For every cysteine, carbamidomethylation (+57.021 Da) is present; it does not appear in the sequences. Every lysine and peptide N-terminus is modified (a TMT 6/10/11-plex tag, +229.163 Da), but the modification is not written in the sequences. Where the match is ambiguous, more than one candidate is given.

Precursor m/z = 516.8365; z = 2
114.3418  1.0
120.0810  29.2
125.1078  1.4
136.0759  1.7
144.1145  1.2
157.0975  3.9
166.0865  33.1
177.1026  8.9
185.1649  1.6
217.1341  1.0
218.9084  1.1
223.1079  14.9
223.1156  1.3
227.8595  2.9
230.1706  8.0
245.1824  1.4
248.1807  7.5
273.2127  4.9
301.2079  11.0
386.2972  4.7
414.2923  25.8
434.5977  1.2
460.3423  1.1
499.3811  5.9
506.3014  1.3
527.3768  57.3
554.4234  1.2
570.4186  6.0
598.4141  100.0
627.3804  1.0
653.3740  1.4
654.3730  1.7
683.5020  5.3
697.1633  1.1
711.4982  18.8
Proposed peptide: ALLAIVGF, firm
Formula: C48[13C]4H86N9[15N]O11
Precursor mass error: +0.2 ppm
Bond coverage: 7 of 7
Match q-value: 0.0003
From protein: Isoform c of Annexin B9 (AnxB9, P22464-3)
Protein's organism: Drosophila melanogaster
Observed mass: 1031.658 Da
Assignments: 598.4141 is b4, 527.3768 is b3, 166.0865 is y1, 120.0810 is imm. F, 414.2923 is b2, 711.4982 is b5, 223.1079 is y2, 301.2079 is b1, 230.1706 is intact tag, 570.4186 is a4, 499.3811 is a3, 683.5020 is a5, 273.2127 is a1, 386.2972 is a2, 157.0975 is int VG, 506.3014 is y5

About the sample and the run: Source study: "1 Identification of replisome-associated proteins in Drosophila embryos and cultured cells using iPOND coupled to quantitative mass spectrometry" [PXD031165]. Sample organism: Drosophila melanogaster. Proteolysis was carried out with trypsin. Ion dissociation was performed by HCD.